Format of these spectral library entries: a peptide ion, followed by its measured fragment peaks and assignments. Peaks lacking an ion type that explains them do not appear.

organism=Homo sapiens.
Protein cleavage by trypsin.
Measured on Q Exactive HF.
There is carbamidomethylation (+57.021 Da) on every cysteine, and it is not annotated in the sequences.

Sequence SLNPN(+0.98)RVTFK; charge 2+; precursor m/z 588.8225
84.081	13	immonium K-NH3
86.097	13	immonium L/I
87.056	25	immonium N
120.081	25	immonium F
129.102	22	y1-H2O
130.086	15	y1-NH3
147.112	29	y1
173.128	100	a2
201.123	46	b2
228.133	3	int. LN
276.168	3	y2-H2O
294.180	17	y2
315.166	9	b3
395.228	3	y3
431.741	12	y7(2+)
480.250	6	y8-NH3(2+)
488.766	22	y8(2+)
545.305	2	y9(2+)
650.399	12	y5
683.345	3	b6
754.420	2	a7
765.418	2	y6
782.414	3	b7
844.464	8	y7-H2O
845.453	8	y7-NH3
862.479	80	y7
865.448	3	b8-H2O
883.466	12	b8
959.492	8	y8-NH3
976.517	29	y8
1030.519	6	b9
How sure: confident

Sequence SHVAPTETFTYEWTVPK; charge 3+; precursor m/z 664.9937
147.113	33	y1
159.091	17	immonium W
225.098	47	b2
226.156	10	y2-H2O
244.165	100	y2
324.165	39	b3
395.203	43	b4
630.357	18	y5
722.339	38	b7
759.398	18	y6
805.378	46	b8-H2O
823.387	31	b8
835.423	14	y14(2+)
922.459	11	y7
1023.504	33	y8
How sure: confident